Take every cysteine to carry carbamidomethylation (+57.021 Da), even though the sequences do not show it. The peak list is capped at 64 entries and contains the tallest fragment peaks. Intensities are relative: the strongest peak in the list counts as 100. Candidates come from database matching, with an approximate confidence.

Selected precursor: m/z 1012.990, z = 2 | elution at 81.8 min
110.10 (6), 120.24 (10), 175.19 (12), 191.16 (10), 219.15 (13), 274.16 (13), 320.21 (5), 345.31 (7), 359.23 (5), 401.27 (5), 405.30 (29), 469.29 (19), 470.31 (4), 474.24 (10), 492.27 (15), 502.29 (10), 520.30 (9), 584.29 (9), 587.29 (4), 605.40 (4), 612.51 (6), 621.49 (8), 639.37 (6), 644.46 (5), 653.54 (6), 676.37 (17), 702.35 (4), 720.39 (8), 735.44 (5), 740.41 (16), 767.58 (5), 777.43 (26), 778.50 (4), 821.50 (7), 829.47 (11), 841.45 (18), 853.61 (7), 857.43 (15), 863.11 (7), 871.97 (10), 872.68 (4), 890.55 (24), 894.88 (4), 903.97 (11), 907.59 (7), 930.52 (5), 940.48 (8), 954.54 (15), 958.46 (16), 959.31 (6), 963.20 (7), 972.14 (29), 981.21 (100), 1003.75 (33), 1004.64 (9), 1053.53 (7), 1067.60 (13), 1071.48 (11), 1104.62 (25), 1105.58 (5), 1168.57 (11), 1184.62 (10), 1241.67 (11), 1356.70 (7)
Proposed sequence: FATGDIDHTLLTGVDFM[Oxidation]R (confidence 99%)
Formula: C89H137N23O29S; Explained intensity: 46%; Observed mass: 2023.965 Da; Order not fixed by the main ion series: F1-A2, G4-D5, G13-V14, F16-M17
Fragment ions:
110.10 → imm(H)
175.19 → y(1)
191.16 → a(2)
219.15 → b(2)
320.21 → b(3)
359.23 → b(4)-H2O
469.29 → y(3)
470.31 → y(3) isotope
474.24 → b(5)-H2O
492.27 → b(5)
584.29 → y(4)
587.29 → b(6)-H2O
605.40 → b(6)
644.46 → y(11)-H2O++
653.54 → y(11)++
702.35 → b(7)-H2O
720.39 → b(7)
740.41 → y(6)
767.58 → y(13)++
829.47 → a(8)
841.45 → y(7)
853.61 → y(15)++
857.43 → b(8)
903.97 → y(16)++
940.48 → b(9)-H2O
954.54 → y(8)
958.46 → b(9)
959.31 → b(9) isotope
1003.75 → precursor-H2O++
1053.53 → b(10)-H2O
1067.60 → y(9)
1071.48 → b(10)
1168.57 → y(10)
1184.62 → b(11)

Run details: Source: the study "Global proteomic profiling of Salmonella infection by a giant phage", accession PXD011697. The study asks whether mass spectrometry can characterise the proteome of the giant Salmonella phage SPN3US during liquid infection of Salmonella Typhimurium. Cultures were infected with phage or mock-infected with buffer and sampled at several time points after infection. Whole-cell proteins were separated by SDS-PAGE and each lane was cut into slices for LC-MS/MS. Cells pelleted, boiled in SDS buffer, separated on 12% SDS-PAGE, each lane cut into six slices, reduced (TCEP), alkylated (iodoacetamide), trypsin digested in gel; HPLC-ESI-MS/MS on Orbitrap Fusion Lumos. Experimental condition: organism: Salmonella enterica serovar Typhimurium; material: cells; medium: M9CA medium with glucose. Protease for the digest: trypsin. Data acquired on Orbitrap Fusion Lumos. Fragment m/z values are accurate only to about 0.5.